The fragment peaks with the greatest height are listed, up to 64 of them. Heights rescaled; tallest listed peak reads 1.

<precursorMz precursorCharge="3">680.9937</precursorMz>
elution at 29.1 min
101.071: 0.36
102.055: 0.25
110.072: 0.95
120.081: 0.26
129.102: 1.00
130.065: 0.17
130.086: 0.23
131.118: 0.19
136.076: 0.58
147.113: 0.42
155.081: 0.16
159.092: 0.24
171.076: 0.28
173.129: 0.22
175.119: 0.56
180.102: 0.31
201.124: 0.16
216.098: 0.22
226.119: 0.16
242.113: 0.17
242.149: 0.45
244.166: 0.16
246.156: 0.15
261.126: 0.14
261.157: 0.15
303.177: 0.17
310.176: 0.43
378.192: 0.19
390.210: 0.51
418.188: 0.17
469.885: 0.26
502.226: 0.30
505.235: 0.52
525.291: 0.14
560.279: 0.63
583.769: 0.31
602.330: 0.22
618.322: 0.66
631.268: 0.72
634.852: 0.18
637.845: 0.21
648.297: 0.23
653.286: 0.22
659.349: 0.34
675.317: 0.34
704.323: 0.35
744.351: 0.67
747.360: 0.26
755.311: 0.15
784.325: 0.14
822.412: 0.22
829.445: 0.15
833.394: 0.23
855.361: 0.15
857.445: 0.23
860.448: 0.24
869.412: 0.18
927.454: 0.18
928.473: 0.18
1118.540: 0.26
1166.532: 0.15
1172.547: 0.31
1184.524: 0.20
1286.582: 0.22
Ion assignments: 175.119 = y1; 390.210 = y3; 505.235 = y4; 618.322 = y5; 378.192 = y6^2+; 869.412 = y7; 1184.524 = y10; 502.226 = b4; 631.268 = b5; 744.351 = b6; 857.445 = b7; 928.473 = b8; 1172.547 = b10; 1286.582 = b11; 1166.532 = y10-18; 583.769 = y10-18^2+; 829.445 = a7; 675.317 = prec-17^3+; 102.055 = imm E; 110.072 = imm H
Match: RTEDEIIAEDNHIDTNR
Assignment confidence: 99%
Next best: none found
Modified residues: none; Mass error: +4.1 ppm; Precursor neutral mass: 2039.959 Da; Order not shown by the fragments: R1-D4, E9-D10, T15-N16

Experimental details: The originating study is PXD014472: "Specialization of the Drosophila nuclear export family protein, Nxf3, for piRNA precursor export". Sample from Drosophila melanogaster. The study asks how piRNA precursors from dual-strand clusters in Drosophila ovaries are exported from the nucleus, and identifies Bootlegger and Nxf3 as required factors. Nxf3 was immunoprecipitated from wild-type ovaries and its co-purifying proteins were identified by mass spectrometry. Sample conditions: strain: w1118; material: ovary; genotype: wild type (control); time: 3-5 days old; treatment: Nxf3 immunoprecipitation; extract: anti-Nxf3 immunoprecipitate, on-bead trypsin digest. The digest was prepared with trypsin. Instrument and fragmentation method: Q Exactive HF, HCD.